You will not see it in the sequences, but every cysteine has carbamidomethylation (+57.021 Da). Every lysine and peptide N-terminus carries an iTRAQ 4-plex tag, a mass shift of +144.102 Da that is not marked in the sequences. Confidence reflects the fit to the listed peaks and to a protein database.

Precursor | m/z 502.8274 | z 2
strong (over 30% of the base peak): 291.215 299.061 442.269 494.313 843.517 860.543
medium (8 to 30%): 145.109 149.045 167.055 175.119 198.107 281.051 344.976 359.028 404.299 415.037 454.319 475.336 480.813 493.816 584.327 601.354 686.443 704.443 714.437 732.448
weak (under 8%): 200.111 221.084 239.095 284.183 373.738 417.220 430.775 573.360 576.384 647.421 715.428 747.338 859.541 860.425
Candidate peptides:
1. RGATAIK	confident, 98%
Formula: C38[13C]6H81N13[15N]2O11
Calculated monoisotopic mass: 1003.6382 Da
Intensity explained: 39%
Bond coverage: 6 of 6
Neutral mass: 1003.640 Da
Order taken from the database: none
Annotated peaks: 494.31 [precursor-NH3 2+] | 291.22 [y1] | 704.44 [y6] | 686.44 [a6] | 145.11 [cleaved tag] | 404.30 [y2] | 601.35 [b5] | 714.44 [b6] | 493.82 [precursor-H2O 2+] | 475.34 [y3] | 584.33 [b5-NH3] | 573.36 [a5] | 576.38 [y4] | 647.42 [y5]

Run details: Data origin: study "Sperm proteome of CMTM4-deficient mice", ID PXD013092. In terms of species, the sample is from Mus musculus. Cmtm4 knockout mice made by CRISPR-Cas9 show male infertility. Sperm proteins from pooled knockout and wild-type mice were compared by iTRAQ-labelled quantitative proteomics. Experimental condition: material: sperm; itraq mix: Cmtm4 knockout and wild type. enzyme=trypsin. Instrument of acquisition: Q Exactive.